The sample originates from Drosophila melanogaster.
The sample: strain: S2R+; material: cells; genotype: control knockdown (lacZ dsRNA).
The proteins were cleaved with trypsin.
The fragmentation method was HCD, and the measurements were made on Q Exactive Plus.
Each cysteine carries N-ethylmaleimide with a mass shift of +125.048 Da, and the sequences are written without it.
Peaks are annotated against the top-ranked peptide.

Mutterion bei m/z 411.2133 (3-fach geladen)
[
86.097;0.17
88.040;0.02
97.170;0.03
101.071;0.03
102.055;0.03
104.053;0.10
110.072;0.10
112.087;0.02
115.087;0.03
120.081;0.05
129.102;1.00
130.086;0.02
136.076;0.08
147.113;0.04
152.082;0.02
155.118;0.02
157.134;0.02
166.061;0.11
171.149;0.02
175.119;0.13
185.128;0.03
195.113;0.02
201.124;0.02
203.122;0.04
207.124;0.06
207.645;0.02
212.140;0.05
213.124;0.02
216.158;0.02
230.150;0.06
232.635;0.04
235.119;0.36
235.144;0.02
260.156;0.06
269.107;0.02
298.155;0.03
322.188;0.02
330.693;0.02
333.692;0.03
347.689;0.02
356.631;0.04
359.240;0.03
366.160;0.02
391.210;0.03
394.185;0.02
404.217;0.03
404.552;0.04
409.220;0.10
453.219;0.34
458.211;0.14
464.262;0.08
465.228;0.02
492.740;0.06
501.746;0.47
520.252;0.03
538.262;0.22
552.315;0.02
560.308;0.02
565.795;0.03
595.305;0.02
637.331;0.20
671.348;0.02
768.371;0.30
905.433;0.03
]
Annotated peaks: 175.119 (y1+) | 322.188 (y2+) | 409.220 (y3+) | 538.262 (y4+) | 637.331 (y5+) | 768.371 (y6+) | 905.433 (y7+) | 453.219 (y7++) | 501.746 (y8++) | 565.795 (y9++) | 230.150 (b2+) | 464.262 (b4+) | 232.635 (b4++) | 595.305 (b5+) | 298.155 (b5++) | 347.689 (b6++) | 391.210 (y3-H2O+) | 520.252 (y4-H2O+) | 492.740 (y8-H2O++) | 212.140 (b2-H2O+) | 213.124 (b2-NH3+) | 207.124 (int. PH-CO) | 235.119 (int. PH) | 269.107 (int. HM) | 366.160 (int. PHM) | 465.228 (int. PHMV) | 102.055 (immonium E) | 104.053 (immonium M) | 110.072 (immonium H) | 112.087 (immonium R-NH3) | 120.081 (immonium F)
Possible peptides:
  TKPHMVESFR: near certain
Modifications: none
Monoisotopic mass: 1230.6179 Da
Cleavages seen: 9 of 9
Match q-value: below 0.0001
Neutral mass: 1230.618 Da